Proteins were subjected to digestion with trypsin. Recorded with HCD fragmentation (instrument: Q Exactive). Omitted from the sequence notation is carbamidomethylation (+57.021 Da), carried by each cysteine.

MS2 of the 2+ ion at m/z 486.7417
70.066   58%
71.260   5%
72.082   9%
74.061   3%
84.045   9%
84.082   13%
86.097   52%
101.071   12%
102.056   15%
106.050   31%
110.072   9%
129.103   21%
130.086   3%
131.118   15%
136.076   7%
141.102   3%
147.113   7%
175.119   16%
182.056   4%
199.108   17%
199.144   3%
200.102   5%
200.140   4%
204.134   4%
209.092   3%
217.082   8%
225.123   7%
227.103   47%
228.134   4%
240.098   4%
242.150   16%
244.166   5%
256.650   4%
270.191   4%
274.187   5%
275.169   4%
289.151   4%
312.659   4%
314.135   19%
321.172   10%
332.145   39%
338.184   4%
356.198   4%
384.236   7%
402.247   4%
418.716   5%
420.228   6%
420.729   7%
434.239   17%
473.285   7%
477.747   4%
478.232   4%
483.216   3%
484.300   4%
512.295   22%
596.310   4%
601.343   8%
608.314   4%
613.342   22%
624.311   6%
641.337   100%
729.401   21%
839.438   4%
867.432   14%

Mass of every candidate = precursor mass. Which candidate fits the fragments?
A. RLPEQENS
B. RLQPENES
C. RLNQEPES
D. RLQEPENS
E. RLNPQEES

Answer: C (RLNQEPES). b and y ions with a match: 3 for A, 3 for B, 9 for C, 3 for D and 4 for E.

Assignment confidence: 95%
Annotation:
70.066,immonium P
84.045,immonium E-18
86.097,immonium L/I
101.071,immonium Q
102.056,immonium E
106.050,y1
199.108,internal EP-28
200.140,internal LN-28
209.092,internal EP-18
217.082,y2-18
227.103,internal EP
228.134,internal LN
256.650,b4^2
270.191,b2
312.659,b5-17^2
314.135,y3-18
321.172,b5^2
332.145,y3
384.236,b3
478.232,prec-17^2
484.300,a4
512.295,b4
613.342,a5
624.311,b5-17
641.337,b5
839.438,a7
867.432,b7